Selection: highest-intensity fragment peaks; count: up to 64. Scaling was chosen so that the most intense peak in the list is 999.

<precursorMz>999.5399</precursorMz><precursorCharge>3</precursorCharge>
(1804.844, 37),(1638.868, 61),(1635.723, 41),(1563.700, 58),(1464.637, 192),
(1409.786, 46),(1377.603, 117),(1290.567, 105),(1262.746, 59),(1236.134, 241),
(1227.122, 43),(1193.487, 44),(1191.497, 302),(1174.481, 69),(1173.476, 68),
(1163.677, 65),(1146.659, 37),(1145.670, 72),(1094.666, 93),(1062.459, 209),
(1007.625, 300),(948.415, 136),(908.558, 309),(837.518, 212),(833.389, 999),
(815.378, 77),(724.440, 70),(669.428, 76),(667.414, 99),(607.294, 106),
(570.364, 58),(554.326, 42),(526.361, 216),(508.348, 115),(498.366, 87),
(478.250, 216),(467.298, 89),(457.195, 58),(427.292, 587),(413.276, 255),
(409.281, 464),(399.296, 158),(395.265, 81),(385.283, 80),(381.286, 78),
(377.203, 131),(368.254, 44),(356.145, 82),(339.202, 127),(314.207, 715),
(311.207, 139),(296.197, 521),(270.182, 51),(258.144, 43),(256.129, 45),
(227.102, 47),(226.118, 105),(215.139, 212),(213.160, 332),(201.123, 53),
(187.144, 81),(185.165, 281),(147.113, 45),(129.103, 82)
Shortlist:
* IVTLVPAGIKSLGLAVSSVENDPEETTEK [99%]
Modified residues: none; Formula: C131H222N32O47; Calculated monoisotopic mass: 2995.5965 Da; Precursor error: +0.5 ppm; Intensity explained: 78%; Precursor neutral mass: 2995.598 Da; Order not shown by the fragments: I1-V2, P6-L12, G13-A15, P23-E24, T27-E28
Assignments:
129.103 → y1-H2O
147.113 → y1
185.165 → a2
187.144 → int TL-CO
201.123 → int VT
213.160 → b2
215.139 → int TL
226.118 → int PAG
227.102 → int PE
258.144 → y2-H2O
296.197 → b3-H2O
314.207 → b3
339.202 → int PAGI
356.145 → int PEE
377.203 → y3
399.296 → a4
409.281 → b4-H2O
413.276 → int VTLV
427.292 → b4
457.195 → int PEET
467.298 → int PAGIK
478.250 → y4
498.366 → a5
508.348 → b5-H2O
526.361 → b5
554.326 → int PAGIKS
607.294 → y5
815.378 → y7-H2O
833.389 → y7
948.415 → y8
1062.459 → y9
1174.481 → y10-NH3
1191.497 → y10
1227.122 → y24-H2O++
1236.134 → y24++
1290.567 → y11
1377.603 → y12
1464.637 → y13
1563.700 → y14
1804.844 → y17

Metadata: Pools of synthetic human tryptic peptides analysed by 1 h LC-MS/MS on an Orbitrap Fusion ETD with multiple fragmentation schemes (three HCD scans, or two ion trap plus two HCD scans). Experimental condition: run type: standard. Note that fragmentation was by HCD. Sample: chemically synthesised peptides.